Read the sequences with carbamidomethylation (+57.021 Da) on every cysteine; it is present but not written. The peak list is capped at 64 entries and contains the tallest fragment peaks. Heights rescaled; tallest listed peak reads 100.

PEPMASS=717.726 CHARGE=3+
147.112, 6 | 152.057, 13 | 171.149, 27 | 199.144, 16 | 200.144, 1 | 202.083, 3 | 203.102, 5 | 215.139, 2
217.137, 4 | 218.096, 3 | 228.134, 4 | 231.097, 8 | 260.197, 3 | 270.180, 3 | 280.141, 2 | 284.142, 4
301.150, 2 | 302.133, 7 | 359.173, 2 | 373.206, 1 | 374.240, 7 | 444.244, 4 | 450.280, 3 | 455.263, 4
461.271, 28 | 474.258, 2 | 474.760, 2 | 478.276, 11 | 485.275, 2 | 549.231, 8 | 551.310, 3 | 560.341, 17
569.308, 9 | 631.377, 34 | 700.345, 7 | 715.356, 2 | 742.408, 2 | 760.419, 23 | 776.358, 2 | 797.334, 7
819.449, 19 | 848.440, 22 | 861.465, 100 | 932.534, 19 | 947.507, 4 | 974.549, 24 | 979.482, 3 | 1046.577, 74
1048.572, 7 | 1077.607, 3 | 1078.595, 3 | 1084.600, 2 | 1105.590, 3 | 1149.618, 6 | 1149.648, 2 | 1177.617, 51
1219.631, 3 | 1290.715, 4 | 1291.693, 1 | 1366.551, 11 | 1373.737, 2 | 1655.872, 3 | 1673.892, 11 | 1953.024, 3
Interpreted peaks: y1 (147.11) | y2 (260.20) | y3 (374.24) | y4 (461.27) | y5 (560.34) | y6 (631.38) | y7 (760.42) | y8 (861.47) | y9 (974.55) | y10 (1105.59) | y11 (1219.63) | y15 (1673.89) | y18 (1953.02) | b2 (199.14) | b3 (270.18) | b5 (478.28) | b8 (819.45) | b9 (932.53) | b10 (1046.58) | b11 (1177.62) | y4-NH3 (444.24) | y7-H2O (742.41) | y15-H2O (1655.87) | b13-H2O (1373.74) | a2 (171.15) | a5 (450.28) | a11 (1149.62) | int. SN (202.08) | int. TE-CO (203.10) | int. IT (215.14) | int. IN (228.13) | int. TE (231.10) | int. AAH (280.14) | int. VSN (301.15) | int. TEA (302.13) | int. INM (359.17) | int. PPFI (455.26) | int. PPFIN (569.31) | int. PPFINM (700.35)
Candidate: VVAAHPPFINMITEAVSNLK, very high
Modified residues: none
Calculated monoisotopic mass: 2150.1558 Da
Explained intensity: 83%
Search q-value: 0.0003
Source protein: Histone H1.5 (hil-5, O01833)
Residues: 34-53
Protein's organism: Caenorhabditis elegans
Measured neutral mass: 2150.156 Da

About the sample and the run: This sample is of Caenorhabditis elegans origin. Experimental condition: material: whole worm lysate, RNA bait pulldown; time: gravid adult; medium: NGM plates with E. coli HB101. Digestion of the proteins employed trypsin. The mass spectrometer was Q Exactive. These are deconvoluted peaks, so an ion of higher charge, the precursor included, can appear at its 1+ m/z.